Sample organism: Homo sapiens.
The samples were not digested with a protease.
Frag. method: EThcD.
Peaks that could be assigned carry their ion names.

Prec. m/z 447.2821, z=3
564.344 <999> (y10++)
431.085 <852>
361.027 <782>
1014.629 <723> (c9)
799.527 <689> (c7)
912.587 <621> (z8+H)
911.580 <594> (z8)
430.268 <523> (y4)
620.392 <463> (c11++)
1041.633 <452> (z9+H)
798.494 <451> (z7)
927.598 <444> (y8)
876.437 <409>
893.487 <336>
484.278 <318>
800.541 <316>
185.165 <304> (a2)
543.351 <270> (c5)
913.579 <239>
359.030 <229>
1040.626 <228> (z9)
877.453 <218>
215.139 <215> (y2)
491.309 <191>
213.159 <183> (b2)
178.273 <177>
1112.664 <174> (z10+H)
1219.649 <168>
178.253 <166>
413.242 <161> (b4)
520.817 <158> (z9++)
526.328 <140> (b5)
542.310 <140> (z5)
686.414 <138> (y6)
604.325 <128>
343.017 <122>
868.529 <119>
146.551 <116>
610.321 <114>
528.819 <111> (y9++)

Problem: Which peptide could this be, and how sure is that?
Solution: VIAELKKQSKPV
Chance of being right: 99%

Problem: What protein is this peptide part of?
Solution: 60 kDa heat shock protein, mitochondrial (HSPD1, P10809), residues 151 to 162.

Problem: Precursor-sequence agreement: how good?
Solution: Taking 447.2818 as the calculated m/z, the error equals +0.7 ppm.

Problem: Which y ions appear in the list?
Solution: y2, y4, y6, y8, y9 and y10.

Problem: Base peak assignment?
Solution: The annotation at m/z 564.344 is y10++, which stands for the last 10 residues (AELKKQSKPV), charge 2+.